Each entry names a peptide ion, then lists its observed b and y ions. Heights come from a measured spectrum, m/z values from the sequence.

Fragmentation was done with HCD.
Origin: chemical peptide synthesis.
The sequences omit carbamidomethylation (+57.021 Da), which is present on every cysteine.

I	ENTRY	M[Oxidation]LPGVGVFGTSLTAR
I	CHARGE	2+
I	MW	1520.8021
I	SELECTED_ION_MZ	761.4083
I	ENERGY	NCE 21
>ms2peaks
261.127 (13) <b2>
415.201 (1) <b4>
514.269 (10) <b5>
547.320 (1) <y5>
571.291 (1) <b6>
631.349 (100) <y13++>
670.359 (5) <b7>
705.389 (4) <y7>
817.428 (2) <b8>
852.457 (7) <y8>
951.526 (2) <y9>
1008.547 (15) <y10>
1164.637 (1) <y12>
1261.690 (19) <y13>

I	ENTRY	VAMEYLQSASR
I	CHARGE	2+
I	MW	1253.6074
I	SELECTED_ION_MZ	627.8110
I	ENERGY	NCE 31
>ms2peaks
171.113 (44) <b2>
175.119 (9) <y1>
262.151 (8) <y2>
302.153 (12) <b3>
333.188 (9) <y3>
412.717 (2) <y7++>
420.220 (40) <y4>
431.196 (10) <b4>
477.238 (2) <y8++>
542.758 (5) <y9++>
548.279 (62) <y5>
594.259 (3) <b5>
661.363 (70) <y6>
707.343 (1) <b6>
824.426 (100) <y7>
953.469 (70) <y8>
1084.509 (52) <y9>
1155.546 (22) <y10>

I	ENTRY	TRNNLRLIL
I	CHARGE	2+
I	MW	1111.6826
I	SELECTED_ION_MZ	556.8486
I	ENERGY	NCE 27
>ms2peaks
132.102 (14) <y1>
245.186 (20) <y2>
258.156 (13) <b2>
372.199 (6) <b3>
378.217 (58) <b6++>
434.759 (25) <b7++>
486.242 (5) <b4>
491.301 (100) <b8++>
506.325 (18) <y8++>
514.371 (6) <y4>
599.326 (9) <b5>
627.455 (9) <y5>
741.498 (11) <y6>
855.541 (54) <y7>

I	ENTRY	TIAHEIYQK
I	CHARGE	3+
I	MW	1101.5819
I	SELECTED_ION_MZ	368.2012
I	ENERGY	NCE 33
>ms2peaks
147.113 (100) <y1>
215.139 (40) <b2>
275.171 (39) <y2>
409.214 (96) <y6++>
423.235 (40) <b4>
438.235 (69) <y3>
444.732 (42) <y7++>
501.274 (4) <y8++>
551.319 (37) <y4>
552.278 (17) <b5>
665.362 (7) <b6>
680.361 (76) <y5>
817.420 (14) <y6>
888.457 (8) <y7>